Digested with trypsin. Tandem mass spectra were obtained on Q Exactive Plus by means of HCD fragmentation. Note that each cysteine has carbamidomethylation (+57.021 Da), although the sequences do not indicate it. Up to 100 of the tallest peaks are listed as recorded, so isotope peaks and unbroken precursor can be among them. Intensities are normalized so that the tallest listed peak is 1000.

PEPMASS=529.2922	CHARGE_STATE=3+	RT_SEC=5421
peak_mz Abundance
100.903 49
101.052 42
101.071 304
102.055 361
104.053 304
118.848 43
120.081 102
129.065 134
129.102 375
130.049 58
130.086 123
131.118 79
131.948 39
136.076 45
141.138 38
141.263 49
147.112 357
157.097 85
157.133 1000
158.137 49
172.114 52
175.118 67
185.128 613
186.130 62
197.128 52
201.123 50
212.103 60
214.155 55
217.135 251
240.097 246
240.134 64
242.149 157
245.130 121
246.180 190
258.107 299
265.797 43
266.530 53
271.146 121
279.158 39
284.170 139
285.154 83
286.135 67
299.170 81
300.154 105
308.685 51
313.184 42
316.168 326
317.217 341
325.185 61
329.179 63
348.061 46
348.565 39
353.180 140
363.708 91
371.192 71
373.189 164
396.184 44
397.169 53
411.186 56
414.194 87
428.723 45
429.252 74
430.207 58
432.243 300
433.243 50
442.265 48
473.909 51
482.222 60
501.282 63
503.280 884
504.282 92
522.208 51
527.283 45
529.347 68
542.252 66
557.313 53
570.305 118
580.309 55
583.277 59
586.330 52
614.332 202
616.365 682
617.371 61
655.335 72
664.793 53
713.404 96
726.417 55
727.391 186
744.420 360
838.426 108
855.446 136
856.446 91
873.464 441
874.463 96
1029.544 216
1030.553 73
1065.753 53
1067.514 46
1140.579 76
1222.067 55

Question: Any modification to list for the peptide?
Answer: Negative.

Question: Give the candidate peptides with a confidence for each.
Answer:
1) ALMLQGVEQLADAVK 99%

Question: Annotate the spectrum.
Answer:
  147.112 y1
  246.180 y2
  317.217 y3
  432.243 y4
  503.280 y5
  616.365 y6
  308.685 y6(2+)
  744.420 y7
  873.464 y8
  1029.544 y10
  185.128 b2
  316.168 b3
  429.252 b4
  557.313 b5
  614.332 b6
  713.404 b7
  129.102 y1-18
  130.086 y1-17
  726.417 y7-18
  727.391 y7-17
  363.708 y7-18(2+)
  855.446 y8-18
  428.723 y8-17(2+)
  1140.579 y11-17
  570.305 y11-18(2+)
  157.133 a2
  157.097 int. GV
  214.155 int. LQ-28
  217.135 int. LM-28
  240.097 int. EQ-18
  242.149 int. LQ
  245.130 int. LM
  258.107 int. EQ
  285.154 int. QGV
  299.170 int. LQG
  300.154 int. LAD
  313.184 int. QLA
  353.180 int. EQL-18
  371.192 int. EQL
  373.189 int. MLQ
  414.194 int. QGVE
  430.207 int. MLQG
  101.071 imm(Q)
  102.055 imm(E)
  104.053 imm(M)
  158.137 a2 iso1
  186.130 b2 iso1
  433.243 y4 iso1
  504.282 y5 iso1
  617.371 y6 iso1
  856.446 y8-18 iso1
  874.463 y8 iso1
  1030.553 y10 iso1